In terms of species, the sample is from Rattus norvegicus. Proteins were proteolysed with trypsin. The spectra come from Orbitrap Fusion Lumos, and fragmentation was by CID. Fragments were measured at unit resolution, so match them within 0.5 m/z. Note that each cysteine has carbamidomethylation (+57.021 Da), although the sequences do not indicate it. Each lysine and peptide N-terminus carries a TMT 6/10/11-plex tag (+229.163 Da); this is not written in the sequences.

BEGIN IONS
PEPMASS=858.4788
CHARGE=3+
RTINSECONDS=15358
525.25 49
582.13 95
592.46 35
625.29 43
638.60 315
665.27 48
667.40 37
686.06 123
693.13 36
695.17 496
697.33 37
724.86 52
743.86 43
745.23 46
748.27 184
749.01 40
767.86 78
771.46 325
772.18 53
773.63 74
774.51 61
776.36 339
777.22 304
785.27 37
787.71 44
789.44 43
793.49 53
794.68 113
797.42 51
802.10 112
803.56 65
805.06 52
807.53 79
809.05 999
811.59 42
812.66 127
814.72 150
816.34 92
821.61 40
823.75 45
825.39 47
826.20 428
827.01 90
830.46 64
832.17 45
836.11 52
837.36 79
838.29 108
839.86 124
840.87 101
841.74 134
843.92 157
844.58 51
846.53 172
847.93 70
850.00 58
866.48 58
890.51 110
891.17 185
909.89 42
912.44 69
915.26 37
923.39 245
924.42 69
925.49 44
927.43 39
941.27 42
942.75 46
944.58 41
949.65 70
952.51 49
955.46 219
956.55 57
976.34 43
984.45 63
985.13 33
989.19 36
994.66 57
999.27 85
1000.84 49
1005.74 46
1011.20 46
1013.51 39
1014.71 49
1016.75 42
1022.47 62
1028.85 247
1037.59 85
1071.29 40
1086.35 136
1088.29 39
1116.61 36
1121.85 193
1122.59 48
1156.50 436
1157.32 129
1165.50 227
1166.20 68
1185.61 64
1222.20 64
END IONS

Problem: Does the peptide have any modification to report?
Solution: The answer is no.

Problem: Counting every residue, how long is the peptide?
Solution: Peptide length = 20 residues.

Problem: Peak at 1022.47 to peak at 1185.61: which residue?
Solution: The gap amounts to 163.14; the matching residue is tyrosine (Y) at residue mass 163.06.

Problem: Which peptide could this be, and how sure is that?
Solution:
1. VDIHLLELLLYVEEFDASLL, very high, 99%

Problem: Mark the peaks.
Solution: b8++ = 582.13, b9++ = 638.60, y6 = 665.27, b10-H2O++ = 686.06, b10++ = 695.17, b11++ = 776.36, b5 = 807.53, b12++ = 826.20, b13++ = 890.51, y8 = 923.39, y8 13C = 924.42, b14++ = 955.46, y9 = 1022.47, b15++ = 1028.85, b16++ = 1086.35, b17++ = 1121.85, b18++ = 1165.50, y10 = 1185.61

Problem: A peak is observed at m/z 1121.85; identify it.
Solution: Assignment for m/z 1121.85: b17++, i.e. the first 17 residues (VDIHLLELLLYVEEFDA), charge 2+.

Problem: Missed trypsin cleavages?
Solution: Count: 0.

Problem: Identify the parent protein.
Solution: Glutathione S-transferase alpha-1 (Gsta1, P00502), residues 156 to 175 (not unique: other genes encoding it, 3).

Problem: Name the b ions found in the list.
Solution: b5, b8, b9, b10, b11, b12, b13, b14, b15, b16, b17 and b18.